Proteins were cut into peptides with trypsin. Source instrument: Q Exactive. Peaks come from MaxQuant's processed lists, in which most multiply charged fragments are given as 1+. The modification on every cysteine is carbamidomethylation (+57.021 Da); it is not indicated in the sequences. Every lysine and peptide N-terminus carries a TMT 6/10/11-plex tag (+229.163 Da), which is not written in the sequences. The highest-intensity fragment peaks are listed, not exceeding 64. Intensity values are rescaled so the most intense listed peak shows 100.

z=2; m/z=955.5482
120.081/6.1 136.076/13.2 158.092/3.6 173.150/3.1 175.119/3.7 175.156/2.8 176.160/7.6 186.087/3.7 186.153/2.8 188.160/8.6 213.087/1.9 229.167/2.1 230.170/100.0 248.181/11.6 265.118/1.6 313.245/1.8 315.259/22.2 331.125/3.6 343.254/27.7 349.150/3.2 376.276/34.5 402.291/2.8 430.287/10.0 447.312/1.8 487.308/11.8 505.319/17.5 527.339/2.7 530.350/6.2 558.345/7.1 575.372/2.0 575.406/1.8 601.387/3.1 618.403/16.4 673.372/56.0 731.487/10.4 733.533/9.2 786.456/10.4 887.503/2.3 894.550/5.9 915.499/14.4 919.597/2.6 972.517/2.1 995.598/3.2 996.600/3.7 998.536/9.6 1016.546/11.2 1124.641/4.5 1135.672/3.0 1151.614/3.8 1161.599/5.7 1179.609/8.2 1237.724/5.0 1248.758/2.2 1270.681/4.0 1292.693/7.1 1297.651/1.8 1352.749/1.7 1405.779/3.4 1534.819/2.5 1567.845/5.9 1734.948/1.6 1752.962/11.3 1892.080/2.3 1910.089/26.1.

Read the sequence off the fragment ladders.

The precursor is at m/z 955.5482, its charge is 2+, and its neutral mass is 1909.082 Da.

y fragments, read from the C-terminus, starting with one water and one proton (19.018):
y1 376.276: +357.258 = K(+229.16)
y2 505.319: +129.043 = E
y3 618.403: +113.084 = L/I
y4 731.487: +113.084 = L/I
y5 894.550: +163.063 = Y
y6 995.598: +101.048 = T
y7 1124.641: +129.043 = E
y8 1237.724: +113.083 = L/I
y9 1352.749: +115.025 = D
y 1567.845: +215.096 = a mass that would fit N + T, or Q + S
Delta (MH+ - last y): 342.24 = L/I with the terminal +229.16

b series, reading in from the N-terminus, initial value a proton (1.007):
b1 343.254: +342.247 = L/I with the terminal +229.16
b2 430.287: +87.033 = S
b3 487.308: +57.021 = G
b4 558.345: +71.037 = A
b5 673.372: +115.027 = D
b6 786.456: +113.084 = L/I
b7 915.499: +129.043 = E
b8 1016.546: +101.047 = T
b9 1179.609: +163.063 = Y
b10 1292.693: +113.084 = L/I
b11 1405.779: +113.086 = L/I
b12 1534.819: +129.040 = E
Remainder from the last b ion to MH+ minus water: 357.26 = K(+229.16)

The spectrum is assigned to LSGADIETYLLEK, calculated mass 1909.081 Da. Note that the steps do not separate L from I.

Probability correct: 99%
Peak assignments: [(376.276, "y(1)+"), (505.319, "y(2)+"), (618.403, "y(3)+"), (731.487, "y(4)+"), (894.550, "y(5)+"), (995.598, "y(6)+"), (1124.641, "y(7)+"), (1237.724, "y(8)+"), (1352.749, "y(9)+"), (1567.845, "y(12)+"), (343.254, "b(1)+"), (430.287, "b(2)+"), (487.308, "b(3)+"), (558.345, "b(4)+"), (673.372, "b(5)+"), (786.456, "b(6)+"), (915.499, "b(7)+"), (1016.546, "b(8)+"), (1179.609, "b(9)+"), (1292.693, "b(10)+"), (1405.779, "b(11)+"), (1534.819, "b(12)+"), (998.536, "b(8)-H2O+"), (1161.599, "b(9)-H2O+"), (315.259, "a(1)+"), (402.291, "a(2)+"), (530.350, "a(4)+"), (887.503, "a(7)+"), (1151.614, "a(9)+"), (1910.089, "parent+"), (265.118, "int TY"), (331.125, "int SGAD"), (136.076, "immonium Y"), (230.170, "tag ion"), (996.600, "y(6)+ 13C")]